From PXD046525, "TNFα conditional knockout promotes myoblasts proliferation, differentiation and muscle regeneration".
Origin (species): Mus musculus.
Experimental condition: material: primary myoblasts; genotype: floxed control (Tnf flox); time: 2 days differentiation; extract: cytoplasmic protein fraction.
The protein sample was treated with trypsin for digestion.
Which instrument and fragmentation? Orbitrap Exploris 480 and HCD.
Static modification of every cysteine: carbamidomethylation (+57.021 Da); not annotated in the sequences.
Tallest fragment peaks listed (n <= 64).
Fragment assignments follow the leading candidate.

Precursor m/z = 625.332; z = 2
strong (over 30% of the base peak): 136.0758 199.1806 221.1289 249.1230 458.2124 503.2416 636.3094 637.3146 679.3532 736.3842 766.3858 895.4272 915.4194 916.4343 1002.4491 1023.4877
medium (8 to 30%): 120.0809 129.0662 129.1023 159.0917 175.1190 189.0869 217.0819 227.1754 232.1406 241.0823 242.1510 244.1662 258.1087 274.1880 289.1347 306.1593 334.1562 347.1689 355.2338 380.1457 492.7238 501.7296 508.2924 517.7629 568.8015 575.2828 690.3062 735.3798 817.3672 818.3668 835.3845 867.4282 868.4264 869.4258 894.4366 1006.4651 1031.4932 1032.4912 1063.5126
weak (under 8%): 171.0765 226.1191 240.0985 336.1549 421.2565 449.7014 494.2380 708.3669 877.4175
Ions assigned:
- 175.1190: y1
- 274.1880: y2
- 421.2565: y3
- 508.2924: y4
- 679.3532: y6
- 766.3858: y7
- 895.4272: y8
- 1023.4877: y9
- 227.1754: b2
- 355.2338: b3
- 877.4175: y8-H2O
- 1006.4651: y9-NH3
- 503.2416: y9-H2O++
- 199.1806: a2
- 120.0809: F immonium
Peptide call: LLQESGNSFVR, 99%
Elemental formula: C54H88N16O18; Monoisotopic mass: 1248.6463 Da; Explained intensity: 35%; Species: Mus musculus; Order not shown by the fragments: G6-N7
Likely interfering peptide: TFSPQDLDDGR/2 at m/z 625.79, with y2 232.1406, b2 249.1230, b3 336.1549, y3 347.1689, y5 575.2828, y6 690.3062, y7 818.3668, y8 915.4194, y9 1002.4491